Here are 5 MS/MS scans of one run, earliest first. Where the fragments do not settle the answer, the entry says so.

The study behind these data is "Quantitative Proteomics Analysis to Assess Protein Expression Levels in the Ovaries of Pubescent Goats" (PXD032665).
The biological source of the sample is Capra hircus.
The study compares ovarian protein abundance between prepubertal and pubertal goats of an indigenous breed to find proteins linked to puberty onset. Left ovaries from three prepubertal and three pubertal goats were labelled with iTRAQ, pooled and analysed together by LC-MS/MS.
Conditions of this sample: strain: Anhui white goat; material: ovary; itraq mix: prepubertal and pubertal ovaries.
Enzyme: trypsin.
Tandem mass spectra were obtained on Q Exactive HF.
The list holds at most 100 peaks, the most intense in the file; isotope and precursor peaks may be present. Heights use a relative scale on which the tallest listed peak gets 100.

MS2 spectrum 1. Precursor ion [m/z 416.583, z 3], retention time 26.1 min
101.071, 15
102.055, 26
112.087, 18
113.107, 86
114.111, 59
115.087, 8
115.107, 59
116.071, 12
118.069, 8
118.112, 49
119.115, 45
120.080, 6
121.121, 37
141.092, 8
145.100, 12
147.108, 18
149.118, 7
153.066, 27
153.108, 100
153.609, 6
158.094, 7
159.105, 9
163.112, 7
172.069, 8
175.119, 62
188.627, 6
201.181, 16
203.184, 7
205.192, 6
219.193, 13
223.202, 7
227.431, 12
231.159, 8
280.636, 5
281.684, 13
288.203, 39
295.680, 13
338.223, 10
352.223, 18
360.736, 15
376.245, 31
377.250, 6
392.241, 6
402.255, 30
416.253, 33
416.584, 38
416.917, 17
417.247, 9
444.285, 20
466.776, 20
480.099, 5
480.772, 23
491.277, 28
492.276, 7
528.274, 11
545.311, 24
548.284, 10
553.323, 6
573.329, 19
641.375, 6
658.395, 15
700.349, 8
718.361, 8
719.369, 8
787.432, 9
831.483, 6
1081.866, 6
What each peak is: 113.11 reporter ion, 175.12 y1, 114.11 reporter ion, 115.11 reporter ion, 118.11 reporter ion, 119.12 reporter ion, 288.20 y2, 416.58 precursor^3, 121.12 reporter ion, 102.06 E immonium, 545.31 y4, 480.77 b5^2, 573.33 b2-NH3, 112.09 R-NH3 immonium, 352.22 b3^2, 416.92 precursor^3+i, 101.07 Q immonium, 658.40 y5, 295.68 b2^2, 528.27 y4-NH3, 787.43 y6, 231.16 b1^2, 158.09 y1-NH3, 831.48 b4
Hits:
1. (+304.21)-RELQELR (0.90)
PTMs: an iTRAQ 8-plex tag on the N-terminus
Molecular formula: C46[13C]7H94N17[15N]O16
Intensity explained: 55%

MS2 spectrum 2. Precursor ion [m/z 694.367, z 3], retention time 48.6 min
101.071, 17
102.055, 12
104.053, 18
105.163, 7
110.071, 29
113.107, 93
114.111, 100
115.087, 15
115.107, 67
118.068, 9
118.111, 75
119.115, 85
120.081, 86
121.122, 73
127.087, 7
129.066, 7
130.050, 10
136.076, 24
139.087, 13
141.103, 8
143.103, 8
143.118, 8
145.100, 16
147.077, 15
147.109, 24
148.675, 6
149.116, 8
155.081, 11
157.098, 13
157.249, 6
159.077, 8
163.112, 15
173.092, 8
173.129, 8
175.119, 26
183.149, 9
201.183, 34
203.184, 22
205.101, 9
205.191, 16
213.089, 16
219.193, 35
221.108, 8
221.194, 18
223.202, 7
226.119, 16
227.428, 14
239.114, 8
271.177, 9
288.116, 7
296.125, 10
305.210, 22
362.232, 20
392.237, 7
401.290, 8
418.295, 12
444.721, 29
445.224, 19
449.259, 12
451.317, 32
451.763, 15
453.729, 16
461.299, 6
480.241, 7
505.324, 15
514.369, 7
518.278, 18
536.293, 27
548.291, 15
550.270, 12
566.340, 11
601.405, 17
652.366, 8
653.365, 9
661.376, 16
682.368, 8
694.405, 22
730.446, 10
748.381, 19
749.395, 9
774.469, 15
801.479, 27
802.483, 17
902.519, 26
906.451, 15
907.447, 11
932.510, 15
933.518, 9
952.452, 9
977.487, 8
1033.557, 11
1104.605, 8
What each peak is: 114.11 reporter ion, 113.11 reporter ion, 119.12 reporter ion, 118.11 reporter ion, 121.12 reporter ion, 115.11 reporter ion, 801.48 y7, 536.29 b3, 175.12 y1, 305.21 whole tag, 362.23 b1, 748.38 b5, 104.05 M immonium, 518.28 b3-H2O, 601.41 y5, 802.48 y7+i, 932.51 y8, 906.45 b7, 449.26 b2, 102.06 E immonium, 1033.56 y9, 907.45 b7+i, 730.45 y6, 933.52 y8+i, 271.18 y2-NH3, 977.49 b8, 401.29 y3, 1104.61 y10, 392.24 y7-H2O^2, 514.37 y4, 288.12 internal AES
Hits:
1. (+304.21)-GSSPDTGAATMAESIIIR (0.99)
PTMs: an iTRAQ 8-plex tag on the N-terminus
Molecular formula: C80[13C]7H149N24[15N]O31S
Intensity explained: 48%

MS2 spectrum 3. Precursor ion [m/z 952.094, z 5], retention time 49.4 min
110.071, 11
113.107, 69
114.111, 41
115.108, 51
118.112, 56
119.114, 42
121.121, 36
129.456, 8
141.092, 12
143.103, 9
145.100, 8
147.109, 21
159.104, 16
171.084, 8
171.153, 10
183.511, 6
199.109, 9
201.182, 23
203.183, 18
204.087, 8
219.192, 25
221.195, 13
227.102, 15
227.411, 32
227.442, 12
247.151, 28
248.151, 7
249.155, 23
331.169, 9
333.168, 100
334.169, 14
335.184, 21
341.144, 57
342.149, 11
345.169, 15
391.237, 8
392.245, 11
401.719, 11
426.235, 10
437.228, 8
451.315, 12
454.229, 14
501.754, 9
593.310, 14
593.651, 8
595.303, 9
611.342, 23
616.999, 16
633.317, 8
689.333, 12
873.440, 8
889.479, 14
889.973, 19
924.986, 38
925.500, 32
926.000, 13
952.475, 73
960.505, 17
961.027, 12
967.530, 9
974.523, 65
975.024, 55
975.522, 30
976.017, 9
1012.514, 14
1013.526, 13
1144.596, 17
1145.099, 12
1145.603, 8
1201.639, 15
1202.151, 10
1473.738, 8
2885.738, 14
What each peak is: -
Hits: unassigned

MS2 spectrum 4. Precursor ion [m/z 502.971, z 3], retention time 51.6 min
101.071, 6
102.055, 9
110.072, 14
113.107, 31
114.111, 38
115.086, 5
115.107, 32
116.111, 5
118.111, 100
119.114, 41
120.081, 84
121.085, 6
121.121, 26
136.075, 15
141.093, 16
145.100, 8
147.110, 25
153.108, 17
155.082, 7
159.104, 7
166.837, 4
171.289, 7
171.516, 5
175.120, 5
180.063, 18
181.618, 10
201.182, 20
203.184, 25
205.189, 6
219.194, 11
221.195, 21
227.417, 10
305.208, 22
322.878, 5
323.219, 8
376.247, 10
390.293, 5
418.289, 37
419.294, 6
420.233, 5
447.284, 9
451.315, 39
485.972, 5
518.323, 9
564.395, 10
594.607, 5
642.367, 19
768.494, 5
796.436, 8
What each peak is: -
Hits: none found

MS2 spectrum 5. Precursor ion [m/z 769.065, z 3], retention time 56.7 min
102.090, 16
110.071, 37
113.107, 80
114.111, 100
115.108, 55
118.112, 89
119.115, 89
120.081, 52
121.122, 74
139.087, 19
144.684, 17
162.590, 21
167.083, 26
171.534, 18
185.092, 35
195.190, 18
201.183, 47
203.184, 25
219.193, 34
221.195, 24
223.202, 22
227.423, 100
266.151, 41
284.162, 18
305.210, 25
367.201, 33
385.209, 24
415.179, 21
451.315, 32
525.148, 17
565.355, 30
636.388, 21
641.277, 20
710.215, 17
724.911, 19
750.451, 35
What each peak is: -
Hits: no peptide assigned